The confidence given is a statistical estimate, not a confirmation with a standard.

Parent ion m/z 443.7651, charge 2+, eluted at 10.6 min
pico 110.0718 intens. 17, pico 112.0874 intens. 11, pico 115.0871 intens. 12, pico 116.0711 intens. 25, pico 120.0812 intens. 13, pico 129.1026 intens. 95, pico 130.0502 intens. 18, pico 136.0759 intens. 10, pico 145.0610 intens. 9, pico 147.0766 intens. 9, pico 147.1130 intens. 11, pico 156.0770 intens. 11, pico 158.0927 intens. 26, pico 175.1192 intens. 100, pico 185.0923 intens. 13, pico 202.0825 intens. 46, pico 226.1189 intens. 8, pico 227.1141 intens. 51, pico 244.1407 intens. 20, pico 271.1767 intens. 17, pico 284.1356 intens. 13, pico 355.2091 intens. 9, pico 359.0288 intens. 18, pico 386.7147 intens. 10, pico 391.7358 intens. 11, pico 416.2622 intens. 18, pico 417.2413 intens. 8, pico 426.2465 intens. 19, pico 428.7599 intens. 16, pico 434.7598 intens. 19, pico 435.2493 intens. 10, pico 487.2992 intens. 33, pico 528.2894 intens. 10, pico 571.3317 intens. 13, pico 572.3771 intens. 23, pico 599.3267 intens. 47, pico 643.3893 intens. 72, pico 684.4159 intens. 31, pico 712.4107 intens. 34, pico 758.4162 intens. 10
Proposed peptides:
1. SRGVAGALR - confident
Molecular formula: C36H67N15O11; Calculated mass: 885.5144 Da; Matched intensity: 57%; Bonds covered: 6 of 8; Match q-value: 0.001; Organism: Mus musculus; Precursor neutral mass: 885.516 Da; Order not fixed by the main ion series: S1-R2, G3-V4
Fragment ions: y1 at 175.1192 | y4 at 416.2622 | y5 at 487.2992 | y7 at 643.3893 | b2 at 244.1407 | b6 at 528.2894 | b7 at 599.3267 | b8 at 712.4107 | y1-NH3 at 158.0927 | y2-NH3 at 271.1767 | y8-NH3++ at 391.7358 | b2-NH3 at 227.1141 | b3-NH3 at 284.1356 | a7 at 571.3317 | a8 at 684.4159 | p-H2O++ at 434.7598 | p-NH3++ at 435.2493 | imm R-NH3 at 112.0874

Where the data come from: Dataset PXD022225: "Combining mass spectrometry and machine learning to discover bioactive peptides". The sample derives from Mus musculus. These peptides were analyzed without prior protease digestion. Fragment ions were generated by HCD.